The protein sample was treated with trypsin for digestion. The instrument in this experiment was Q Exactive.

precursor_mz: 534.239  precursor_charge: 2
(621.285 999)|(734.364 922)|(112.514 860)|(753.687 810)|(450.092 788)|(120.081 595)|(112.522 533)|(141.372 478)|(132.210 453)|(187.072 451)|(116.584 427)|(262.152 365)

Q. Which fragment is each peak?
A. 262.152 [y2 +SR] | 621.285 [y5 +ETE] | 734.364 [y6 +I] | 187.072 [b2 +GE]

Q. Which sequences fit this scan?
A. GEM[+15.9949]IETESR
Chance of being right: 0.99

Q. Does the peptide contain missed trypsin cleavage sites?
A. None were missed.